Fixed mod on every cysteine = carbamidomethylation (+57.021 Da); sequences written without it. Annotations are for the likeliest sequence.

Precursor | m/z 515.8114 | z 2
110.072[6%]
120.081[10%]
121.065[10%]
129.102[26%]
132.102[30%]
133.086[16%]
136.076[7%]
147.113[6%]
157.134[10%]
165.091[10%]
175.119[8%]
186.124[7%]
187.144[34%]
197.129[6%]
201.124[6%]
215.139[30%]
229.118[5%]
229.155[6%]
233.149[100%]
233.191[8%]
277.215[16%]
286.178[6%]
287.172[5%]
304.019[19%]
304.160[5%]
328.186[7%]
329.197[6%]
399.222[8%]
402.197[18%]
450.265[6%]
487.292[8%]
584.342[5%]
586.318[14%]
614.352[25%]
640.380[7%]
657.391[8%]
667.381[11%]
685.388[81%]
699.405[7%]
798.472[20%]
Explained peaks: 132.102 y1, 186.124 GK internal, 201.124 DL-CO internal, 215.139 y2-H2O, 229.118 DL internal, 233.149 y2, 286.178 AIT internal, 287.172 b3, 328.186 DLV internal, 399.222 DLVA internal, 402.197 b4, 450.265 b9++, 614.352 b6, 657.391 a7, 667.381 b7-H2O, 685.388 b7, 798.472 b8
Rank 1: TGKDLVAITL (confident)
Calculated mass: 1029.6070 Da
Bonds covered: 6 of 9
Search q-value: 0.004
Cleavage: one end was not made by the enzyme
Stretches of unproven order: T1-K3, L5-V6

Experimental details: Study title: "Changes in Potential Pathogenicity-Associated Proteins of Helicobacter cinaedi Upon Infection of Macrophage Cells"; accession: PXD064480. Origin (species): Helicobacter cinaedi CCUG 18818 = ATCC BAA-847. Proteins were digested with trypsin. The mass spectrometer was Q Exactive HF.